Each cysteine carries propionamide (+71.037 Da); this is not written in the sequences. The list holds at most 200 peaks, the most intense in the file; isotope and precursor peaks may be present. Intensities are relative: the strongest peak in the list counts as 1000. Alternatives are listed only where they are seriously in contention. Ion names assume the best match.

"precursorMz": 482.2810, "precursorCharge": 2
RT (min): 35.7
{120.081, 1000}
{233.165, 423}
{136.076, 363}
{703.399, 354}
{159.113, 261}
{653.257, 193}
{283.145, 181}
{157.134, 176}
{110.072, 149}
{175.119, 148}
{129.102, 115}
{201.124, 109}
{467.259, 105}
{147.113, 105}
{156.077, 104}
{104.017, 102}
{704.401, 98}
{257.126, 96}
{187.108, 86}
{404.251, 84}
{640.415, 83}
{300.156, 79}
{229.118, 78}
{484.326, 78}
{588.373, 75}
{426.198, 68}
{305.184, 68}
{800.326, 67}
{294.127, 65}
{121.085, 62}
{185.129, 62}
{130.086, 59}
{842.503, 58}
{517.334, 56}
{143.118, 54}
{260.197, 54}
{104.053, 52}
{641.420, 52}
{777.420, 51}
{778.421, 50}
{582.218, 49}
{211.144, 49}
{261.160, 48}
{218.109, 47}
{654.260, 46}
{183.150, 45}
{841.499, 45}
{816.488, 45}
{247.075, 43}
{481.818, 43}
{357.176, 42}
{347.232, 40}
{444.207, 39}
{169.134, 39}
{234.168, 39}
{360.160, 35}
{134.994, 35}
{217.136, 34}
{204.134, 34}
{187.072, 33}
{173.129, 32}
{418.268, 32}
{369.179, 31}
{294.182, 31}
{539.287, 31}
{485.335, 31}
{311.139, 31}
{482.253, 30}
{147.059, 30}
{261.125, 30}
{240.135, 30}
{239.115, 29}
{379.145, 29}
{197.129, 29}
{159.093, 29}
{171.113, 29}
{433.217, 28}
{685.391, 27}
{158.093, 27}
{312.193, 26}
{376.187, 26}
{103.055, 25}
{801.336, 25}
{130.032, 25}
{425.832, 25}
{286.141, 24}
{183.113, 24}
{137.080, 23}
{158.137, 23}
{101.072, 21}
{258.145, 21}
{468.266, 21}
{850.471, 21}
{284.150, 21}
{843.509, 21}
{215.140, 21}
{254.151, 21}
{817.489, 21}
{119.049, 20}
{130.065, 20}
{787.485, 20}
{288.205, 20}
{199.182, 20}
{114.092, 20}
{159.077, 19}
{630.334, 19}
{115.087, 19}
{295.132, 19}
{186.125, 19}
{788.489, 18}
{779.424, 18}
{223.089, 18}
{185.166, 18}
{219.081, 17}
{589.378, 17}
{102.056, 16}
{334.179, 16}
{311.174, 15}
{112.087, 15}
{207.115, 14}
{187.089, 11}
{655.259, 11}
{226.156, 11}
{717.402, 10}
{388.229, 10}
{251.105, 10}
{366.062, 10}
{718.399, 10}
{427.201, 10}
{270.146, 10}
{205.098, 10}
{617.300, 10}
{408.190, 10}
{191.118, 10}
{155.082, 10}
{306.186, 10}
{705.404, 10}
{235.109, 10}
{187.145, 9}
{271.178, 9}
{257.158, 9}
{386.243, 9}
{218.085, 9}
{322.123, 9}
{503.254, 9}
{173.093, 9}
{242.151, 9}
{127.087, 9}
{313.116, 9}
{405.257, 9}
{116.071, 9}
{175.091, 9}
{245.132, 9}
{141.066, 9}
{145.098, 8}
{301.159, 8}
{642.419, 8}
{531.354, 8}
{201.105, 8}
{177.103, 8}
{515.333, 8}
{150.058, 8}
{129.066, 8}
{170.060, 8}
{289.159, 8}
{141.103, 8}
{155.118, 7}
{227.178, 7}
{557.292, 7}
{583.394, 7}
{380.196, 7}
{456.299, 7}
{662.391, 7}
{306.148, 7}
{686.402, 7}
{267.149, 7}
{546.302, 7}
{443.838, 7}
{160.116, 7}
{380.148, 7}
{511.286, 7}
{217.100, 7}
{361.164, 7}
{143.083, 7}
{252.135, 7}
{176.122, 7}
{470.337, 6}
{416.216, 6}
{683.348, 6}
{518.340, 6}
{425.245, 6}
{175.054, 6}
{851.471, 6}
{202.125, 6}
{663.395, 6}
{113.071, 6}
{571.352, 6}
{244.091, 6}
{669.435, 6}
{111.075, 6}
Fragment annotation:
y1: 147.11
y2: 260.20
y3: 347.23
y4: 404.25
y5: 517.33
y6: 588.37
y7: 703.40
y8: 816.49
b2: 261.16
b3: 376.19
y1-H2O: 129.10
y1-NH3: 130.09
y4-H2O: 386.24
y6-NH3: 571.35
y7-H2O: 685.39
a2: 233.17
LGS-H2O internal: 240.14
ALG internal: 242.15
LGS internal: 258.15
IDA internal: 300.16
DALG internal: 357.18
imm F: 120.08
imm F+i: 121.09
a2+i: 234.17
IDA internal+i: 301.16
y4+i: 405.26
y5+i: 518.34
y6+i: 589.38
y7+i: 704.40
y7+2i: 705.40
y8+i: 817.49
Best candidate: FIDALGSIK (prob. 0.99)
Molecular formula: C45H74N10O13 | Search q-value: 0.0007 | Cleavage: one end was not made by the enzyme

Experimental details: Digestion: trypsin. For these measurements the instrument was Q Exactive.